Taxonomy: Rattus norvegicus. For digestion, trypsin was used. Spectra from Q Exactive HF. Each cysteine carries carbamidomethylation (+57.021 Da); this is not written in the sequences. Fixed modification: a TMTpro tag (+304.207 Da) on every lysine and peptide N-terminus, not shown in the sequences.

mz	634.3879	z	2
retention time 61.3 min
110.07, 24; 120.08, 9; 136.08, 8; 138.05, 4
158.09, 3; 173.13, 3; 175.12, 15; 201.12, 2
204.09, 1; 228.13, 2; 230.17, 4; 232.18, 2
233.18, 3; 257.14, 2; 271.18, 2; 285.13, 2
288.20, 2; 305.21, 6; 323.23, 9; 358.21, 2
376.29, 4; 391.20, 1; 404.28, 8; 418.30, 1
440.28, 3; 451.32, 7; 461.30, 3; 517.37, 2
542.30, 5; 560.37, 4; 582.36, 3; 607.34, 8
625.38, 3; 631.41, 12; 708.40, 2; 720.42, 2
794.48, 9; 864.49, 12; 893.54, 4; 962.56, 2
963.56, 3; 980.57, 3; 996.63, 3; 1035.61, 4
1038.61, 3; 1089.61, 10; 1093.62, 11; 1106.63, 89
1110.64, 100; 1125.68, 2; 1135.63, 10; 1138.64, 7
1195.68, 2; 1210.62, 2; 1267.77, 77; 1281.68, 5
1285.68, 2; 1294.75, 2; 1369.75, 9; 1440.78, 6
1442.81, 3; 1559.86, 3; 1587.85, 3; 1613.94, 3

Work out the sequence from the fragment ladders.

Precursor neutral mass is 1266.761 Da (m/z 634.3879, charge state 2+).

y series read C-terminus first; origin at water plus a proton (19.018):
y1 175.12: +156.10 = R
y2 288.20: +113.08 = L/I
y? 708.40: +420.20 = an unresolved gap
y? 864.49: +156.09 = a gap that could be R, or G + V
From the final y ion to the full peptide (MH+): 403.28 = V with the terminal +304.21

b-ion series, N-terminus onward, starting at 1.007 (a proton):
b1 404.28: +403.27 = V with the terminal +304.21
b2 461.30: +57.02 = G
b3 560.37: +99.07 = V
b4 631.41: +71.04 = A
b5 794.48: +163.07 = Y
b6 893.54: +99.06 = V
b7 980.57: +87.03 = S
Whole peptide (MH+, less water) minus the last b ion: 269.19 = a gap that could be L/I + R

VGVAYVSIR, calculated mass 1266.762 Da, is the peptide that was matched. The ladders do not distinguish L from I.

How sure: 99%
Peak labels:
- 136.08: Imm-Y
- 158.09: y1-17
- 175.12: y1
- 271.18: y2-17
- 288.20: y2
- 305.21: cleaved tag
- 358.21: y3-17
- 376.29: a1
- 404.28: b1
- 461.30: b2
- 560.37: b3
- 625.38: prec-18^2+
- 631.41: b4
- 708.40: y6
- 794.48: b5
- 864.49: y8
- 893.54: b6
- 962.56: b7-18
- 980.57: b7
- 1267.77: prec